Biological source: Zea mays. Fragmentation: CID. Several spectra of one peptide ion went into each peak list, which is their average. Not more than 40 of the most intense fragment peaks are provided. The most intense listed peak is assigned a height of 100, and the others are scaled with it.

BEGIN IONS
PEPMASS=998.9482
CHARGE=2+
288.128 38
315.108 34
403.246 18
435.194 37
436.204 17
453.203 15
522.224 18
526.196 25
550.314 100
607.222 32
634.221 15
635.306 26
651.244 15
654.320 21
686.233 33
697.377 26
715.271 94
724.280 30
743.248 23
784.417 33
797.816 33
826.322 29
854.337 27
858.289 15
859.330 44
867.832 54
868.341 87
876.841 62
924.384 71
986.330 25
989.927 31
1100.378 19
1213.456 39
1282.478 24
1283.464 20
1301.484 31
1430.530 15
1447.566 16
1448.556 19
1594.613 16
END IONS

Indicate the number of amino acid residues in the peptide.
Number of residues: 18.

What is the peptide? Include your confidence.
GPC[Carbamidomethyl]PNC[Carbamidomethyl]GNENLSFFGTIL (confidence 99%)

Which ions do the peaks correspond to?
m/z 315.108: b3
m/z 403.246: y4
m/z 453.203: FFGT internal
m/z 526.196: b5
m/z 550.314: y5
m/z 686.233: b6
m/z 697.377: y6
m/z 743.248: b7
m/z 784.417: y7
m/z 986.330: b9
m/z 989.927: precursor-H2O²⁺
m/z 1100.378: b10
m/z 1213.456: b11
m/z 1282.478: b12-H2O
m/z 1283.464: b12-NH3
m/z 1430.530: b13-NH3
m/z 1447.566: b13
m/z 1448.556: b13 13C
m/z 1594.613: b14

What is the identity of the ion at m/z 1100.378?
At m/z 1100.378 the ion is b10, which denotes the first 10 residues (GPCPNCGNEN), charge 1+.

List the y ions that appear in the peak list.
y4, y5, y6 and y7.

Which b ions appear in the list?
b3, b5, b6, b7, b9, b10, b11, b13 and b14.